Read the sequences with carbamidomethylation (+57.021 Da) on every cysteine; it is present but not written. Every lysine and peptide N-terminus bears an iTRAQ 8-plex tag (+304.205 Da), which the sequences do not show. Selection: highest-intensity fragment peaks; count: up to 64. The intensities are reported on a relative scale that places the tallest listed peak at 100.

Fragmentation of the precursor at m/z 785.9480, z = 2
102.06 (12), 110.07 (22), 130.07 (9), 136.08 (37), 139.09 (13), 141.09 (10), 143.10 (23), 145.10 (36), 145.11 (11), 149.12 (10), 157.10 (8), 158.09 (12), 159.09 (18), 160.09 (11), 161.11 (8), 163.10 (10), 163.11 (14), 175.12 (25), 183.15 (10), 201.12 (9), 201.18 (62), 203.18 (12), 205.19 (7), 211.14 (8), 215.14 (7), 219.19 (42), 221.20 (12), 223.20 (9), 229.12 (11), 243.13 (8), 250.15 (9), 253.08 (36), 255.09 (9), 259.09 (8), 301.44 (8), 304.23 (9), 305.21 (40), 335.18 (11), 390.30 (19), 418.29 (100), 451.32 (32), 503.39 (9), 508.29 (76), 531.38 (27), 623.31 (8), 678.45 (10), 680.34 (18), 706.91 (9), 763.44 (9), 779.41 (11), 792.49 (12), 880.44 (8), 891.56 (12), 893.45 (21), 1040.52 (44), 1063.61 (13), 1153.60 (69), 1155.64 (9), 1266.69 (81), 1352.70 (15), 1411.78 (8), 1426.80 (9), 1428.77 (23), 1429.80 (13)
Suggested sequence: LLFNVGDYLGR (confident)
Mods: only the fixed ones
Chemical formula: C66[13C]7H115N18[15N]O19
Calculated monoisotopic mass: 1569.8822 Da
Intensity explained: 41%
From protein: Equilibrative nucleoside transporter 3 (C7M84_012905, A0A423SXL2)
Taxon: Penaeus vannamei
Specificity: one end was not made by the enzyme
Order not shown by the fragments: Y8-G10
Identified fragments:
175.12 y1
508.29 y4
623.31 y5
680.34 y6
779.41 y7
893.45 y8
1040.52 y9
1153.60 y10
418.29 b1
531.38 b2
678.45 b3
792.49 b4
891.56 b5
1063.61 b7
158.09 y1-NH3
390.30 a1
503.39 a2
157.10 int(VG)
136.08 Imm-Y

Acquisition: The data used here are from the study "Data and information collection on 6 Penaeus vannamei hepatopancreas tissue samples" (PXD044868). Species sampled: Penaeus vannamei. Conditions of this sample: material: hepatopancreas; treatment: white spot syndrome virus infection; time: 12 h post infection. Enzyme: trypsin. What were the spectra measured on? Q Exactive HF.